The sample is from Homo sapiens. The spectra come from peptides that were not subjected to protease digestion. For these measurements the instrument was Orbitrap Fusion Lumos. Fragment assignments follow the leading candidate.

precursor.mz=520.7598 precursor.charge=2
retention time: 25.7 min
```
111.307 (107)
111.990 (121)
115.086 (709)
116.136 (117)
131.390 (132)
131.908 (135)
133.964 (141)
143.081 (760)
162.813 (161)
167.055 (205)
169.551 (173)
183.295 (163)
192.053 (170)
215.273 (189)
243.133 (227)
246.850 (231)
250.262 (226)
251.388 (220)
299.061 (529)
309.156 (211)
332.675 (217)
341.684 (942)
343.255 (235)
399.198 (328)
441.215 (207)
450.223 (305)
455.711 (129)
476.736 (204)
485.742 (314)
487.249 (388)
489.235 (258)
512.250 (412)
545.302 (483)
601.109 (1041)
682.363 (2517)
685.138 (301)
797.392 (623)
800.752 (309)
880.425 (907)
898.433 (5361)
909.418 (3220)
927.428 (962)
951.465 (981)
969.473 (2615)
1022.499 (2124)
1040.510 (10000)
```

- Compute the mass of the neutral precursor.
  1039.505 Da, the result of (m/z minus 1.00728) times 2.

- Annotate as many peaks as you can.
  - 545.30: y4
- 682.36: y5 +H
- 341.68: y5(2+)
- 797.39: y6 +D
- 399.20: y6(2+)
- 898.43: y7 +T
- 969.47: y8 +A
- 143.08: b2 +AA
- 909.42: b8
- 243.13: y2-18
- 332.68: y5-18(2+)
- 880.43: y7-18
- 951.47: y8-18
- 115.09: a2
- 512.25: prec-17(2+)
- 1040.51: prec

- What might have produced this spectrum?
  {"AATDHRQEL": 0.99}

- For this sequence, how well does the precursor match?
  Expected m/z 520.7596; deviation +0.4 ppm.

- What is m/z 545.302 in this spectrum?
  Ion: y4. m/z: 545.302. Corresponds to the last 4 residues (RQEL), charge 1+.

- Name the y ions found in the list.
  y4, y5, y6, y7 and y8.